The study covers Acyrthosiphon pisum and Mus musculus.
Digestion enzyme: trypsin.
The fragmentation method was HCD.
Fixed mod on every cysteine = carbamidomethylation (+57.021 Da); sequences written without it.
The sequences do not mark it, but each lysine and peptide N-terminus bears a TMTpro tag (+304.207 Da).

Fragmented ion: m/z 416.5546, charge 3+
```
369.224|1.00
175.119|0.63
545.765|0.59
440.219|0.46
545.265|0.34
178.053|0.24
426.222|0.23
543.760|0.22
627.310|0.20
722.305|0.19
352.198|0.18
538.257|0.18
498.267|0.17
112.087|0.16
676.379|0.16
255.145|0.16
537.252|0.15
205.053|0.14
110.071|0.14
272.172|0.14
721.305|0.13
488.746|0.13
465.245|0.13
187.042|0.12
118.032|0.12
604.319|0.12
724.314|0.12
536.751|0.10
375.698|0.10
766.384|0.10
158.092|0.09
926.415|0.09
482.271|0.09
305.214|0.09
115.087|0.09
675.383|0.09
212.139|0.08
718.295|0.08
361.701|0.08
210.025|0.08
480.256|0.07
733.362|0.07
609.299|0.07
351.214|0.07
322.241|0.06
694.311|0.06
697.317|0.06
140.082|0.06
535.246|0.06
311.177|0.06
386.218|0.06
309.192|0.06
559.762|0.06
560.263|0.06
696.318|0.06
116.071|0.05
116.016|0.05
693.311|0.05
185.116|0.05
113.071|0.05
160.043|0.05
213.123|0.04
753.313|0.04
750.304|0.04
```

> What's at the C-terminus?
Residue: arginine (R).

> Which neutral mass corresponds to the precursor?
Subtract 1.00728 from the m/z and multiply the result by 3: 1246.642 Da.

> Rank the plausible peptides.
CREEPPR (99%)

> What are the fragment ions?
mz,ion
112.087,immonium R-NH3
158.092,y1-NH3
175.119,y1
185.116,y3(2+)
255.145,y2-NH3
272.172,y2
305.214,cleaved tag
311.177,b2(2+)
351.214,y3-H2O
352.198,y3-NH3
369.224,y3
375.698,b3(2+)
440.219,b4(2+)
465.245,b1
480.256,y4-H2O
488.746,b5(2+)
498.267,y4
604.319,b2-NH3
609.299,y5-H2O
627.310,y5
733.362,b3-NH3
766.384,y6-NH3

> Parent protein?
Arf-GAP with Rho-GAP domain, ANK repeat and PH domain-containing protein 3 (Arap3, Q8R5G7, Mus musculus), residues 1228 to 1234.

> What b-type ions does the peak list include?
b1, b2, b3, b4 and b5.

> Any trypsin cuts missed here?
The sequence shows 1: after R2.

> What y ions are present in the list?
y1, y2, y3, y4 and y5.